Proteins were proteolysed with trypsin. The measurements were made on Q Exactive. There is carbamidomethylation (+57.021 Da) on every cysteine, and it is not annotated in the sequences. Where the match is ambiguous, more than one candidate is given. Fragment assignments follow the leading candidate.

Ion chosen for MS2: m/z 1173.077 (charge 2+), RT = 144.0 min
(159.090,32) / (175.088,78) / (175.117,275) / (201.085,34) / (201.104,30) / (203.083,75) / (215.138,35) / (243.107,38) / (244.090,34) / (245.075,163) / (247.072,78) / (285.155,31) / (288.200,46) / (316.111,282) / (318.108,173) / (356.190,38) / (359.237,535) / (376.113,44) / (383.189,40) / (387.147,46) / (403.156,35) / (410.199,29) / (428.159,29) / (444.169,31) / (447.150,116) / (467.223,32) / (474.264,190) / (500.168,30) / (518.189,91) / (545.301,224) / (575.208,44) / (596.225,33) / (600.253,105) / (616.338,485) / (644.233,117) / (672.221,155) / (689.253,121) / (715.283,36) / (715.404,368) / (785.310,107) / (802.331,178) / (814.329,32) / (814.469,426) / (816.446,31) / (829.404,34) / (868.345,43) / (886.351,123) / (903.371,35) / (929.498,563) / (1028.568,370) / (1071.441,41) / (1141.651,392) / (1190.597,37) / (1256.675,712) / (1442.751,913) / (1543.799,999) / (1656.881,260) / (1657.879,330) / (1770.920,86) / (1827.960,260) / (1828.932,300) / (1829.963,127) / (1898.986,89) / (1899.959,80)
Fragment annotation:
ion	m/z
y1 +R	175.117
y2 +I	288.200
y3 +A	359.237
y4 +D	474.264
y5 +A	545.301
y6 +A	616.338
y7 +V	715.404
y8 +V	814.469
y9 +D	929.498
y10 +V	1028.568
y11 +L	1141.651
y12 +D	1256.675
y13 +W	1442.751
y14 +T	1543.799
y15 +L	1656.881
y16 +N	1770.920
y17 +G	1827.960
y18 +A	1898.986
b2 +AM	203.083
b3 +D	318.108
b4 +E	447.150
b5 +A	518.189
b6 +G	575.208
b7 +N	689.253
b8 +L	802.331
b9 +T	903.371
b7-NH3	672.221
b8-NH3	785.310
b9-NH3	886.351
b10-H2O	1071.441
a2	175.088
int(EA)	201.085
int(LT)	215.138
int(AGN)	243.107
int(DE)	245.075
int(MD)	247.072
int(GNL)	285.155
int(DEA)	316.111
int(AGNL)	356.190
int(MDE)	376.113
int(TWD)	403.156
imm. W	159.090
y15 M+1	1657.879
Possible sequences:
  AMDEAGNLTWDLVDVVAADAIR: 99%
Mods: none | Molecular formula: C101H161N27O35S | Theoretical neutral mass: 2344.1369 Da | Share of listed intensity explained: 88% | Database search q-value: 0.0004 | Precursor neutral mass: 2344.139 Da